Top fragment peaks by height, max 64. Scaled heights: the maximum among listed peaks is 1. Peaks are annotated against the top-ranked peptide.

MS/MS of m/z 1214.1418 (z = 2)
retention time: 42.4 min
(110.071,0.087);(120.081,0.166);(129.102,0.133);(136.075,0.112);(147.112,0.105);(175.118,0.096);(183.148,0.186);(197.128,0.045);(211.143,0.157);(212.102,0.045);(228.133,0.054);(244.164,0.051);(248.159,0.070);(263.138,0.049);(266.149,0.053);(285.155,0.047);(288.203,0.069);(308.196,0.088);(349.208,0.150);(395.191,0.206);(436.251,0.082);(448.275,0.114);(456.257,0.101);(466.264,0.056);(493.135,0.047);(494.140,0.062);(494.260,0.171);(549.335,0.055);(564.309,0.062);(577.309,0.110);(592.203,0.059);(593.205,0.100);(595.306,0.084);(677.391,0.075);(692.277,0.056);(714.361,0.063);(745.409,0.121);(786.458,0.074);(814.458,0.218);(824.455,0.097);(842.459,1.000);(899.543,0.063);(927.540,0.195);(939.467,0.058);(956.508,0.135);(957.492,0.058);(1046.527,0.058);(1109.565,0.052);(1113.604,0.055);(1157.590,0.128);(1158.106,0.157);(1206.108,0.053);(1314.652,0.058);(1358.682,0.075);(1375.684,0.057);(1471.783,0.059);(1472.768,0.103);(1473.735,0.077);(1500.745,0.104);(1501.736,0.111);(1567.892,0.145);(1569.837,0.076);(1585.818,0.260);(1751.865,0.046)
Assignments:
m/z 110.071: imm. H
m/z 129.102: y1-H2O
m/z 147.112: y1
m/z 183.148: a2
m/z 211.143: b2
m/z 212.102: int NP
m/z 228.133: int LN
m/z 248.159: y2
m/z 266.149: int PPA
m/z 308.196: b3
m/z 349.208: y3
m/z 395.191: int PPAE
m/z 436.251: int PPIQ
m/z 448.275: y4
m/z 494.260: int PPAEV
m/z 549.335: b5
m/z 564.309: int PPIQQ
m/z 577.309: y5
m/z 595.306: int PPAEVT
m/z 677.391: b6
m/z 745.409: y7
m/z 786.458: a7
m/z 814.458: b7
m/z 824.455: y8-H2O
m/z 842.459: y8
m/z 899.543: a8
m/z 927.540: b8
m/z 939.467: y9-NH3
m/z 956.508: y9
m/z 1113.604: b9
m/z 1157.590: y20 2+
m/z 1314.652: y12
m/z 1358.682: b11
m/z 1471.783: b12
m/z 1500.745: y13
m/z 1501.736: y13 13C
m/z 1585.818: b13
Sequence: LPPIQQHIWNMLNPPAEVTTK
ID confidence: 99%
Could also be: -
Formula: C111H175N29O30S
Monoisotopic mass: 2426.2780 Da
Error: -3.7 ppm
Backbone bonds with an ion: 17 of 20
Source protein: X-ray repair cross-complementing protein 5 (XRCC5, P13010)
Measured neutral mass: 2426.269 Da

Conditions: This one is from Homo sapiens. Recorded for this sample: run type: fraction series; strain: HCCLM3; material: cells; health: hepatocellular carcinoma; method: Q Exactive, data-dependent LC-MS/MS. The data were collected using HCD fragmentation.